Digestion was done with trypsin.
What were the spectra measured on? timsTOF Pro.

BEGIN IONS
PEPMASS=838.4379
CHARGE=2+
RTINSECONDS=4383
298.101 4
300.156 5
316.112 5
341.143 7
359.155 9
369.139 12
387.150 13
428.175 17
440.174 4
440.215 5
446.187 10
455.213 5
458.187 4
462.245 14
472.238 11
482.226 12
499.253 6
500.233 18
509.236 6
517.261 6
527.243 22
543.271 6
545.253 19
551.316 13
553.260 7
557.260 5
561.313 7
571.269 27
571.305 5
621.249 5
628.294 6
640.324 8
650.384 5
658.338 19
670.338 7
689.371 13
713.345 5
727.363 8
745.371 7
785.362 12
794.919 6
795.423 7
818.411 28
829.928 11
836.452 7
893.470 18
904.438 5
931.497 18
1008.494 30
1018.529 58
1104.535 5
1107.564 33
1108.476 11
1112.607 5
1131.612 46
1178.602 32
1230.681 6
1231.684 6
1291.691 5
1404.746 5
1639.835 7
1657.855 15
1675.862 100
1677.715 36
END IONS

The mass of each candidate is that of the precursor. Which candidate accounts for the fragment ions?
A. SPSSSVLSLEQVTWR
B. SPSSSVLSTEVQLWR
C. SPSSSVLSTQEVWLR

Answer A: SPSSSVLSLEQVTWR. The matched b and y ions number 15 for A, 11 for B and 11 for C.

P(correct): 0.99
Identified fragments:
341.143 → b4-H2O
359.155 → b4
428.175 → b5-H2O
446.187 → b5
462.245 → y3
517.261 → a6
527.243 → b6-H2O
545.253 → b6
561.313 → y4
571.305 → int PSSSVL
640.324 → b7-H2O
658.338 → b7
689.371 → y5
727.363 → b8-H2O
745.371 → b8
794.919 → y14 2+
795.423 → y14 2+ isotope
818.411 → y6
829.928 → prec-NH3 2+
931.497 → y7
1018.529 → y8
1131.612 → y9
1230.681 → y10
1231.684 → y10 isotope
1404.746 → y12
1675.862 → prec
Probably co-isolated: EADALAVDGGEVYIAGK [z=2] - b3 316.112, b4 387.150, b5 500.233, y5 551.316, b6 571.269, y6 650.384, b7 670.338, b8 785.362, y8 836.452, y9 893.470, y10 1008.494, y11 1107.564, y12 1178.602, y13 1291.691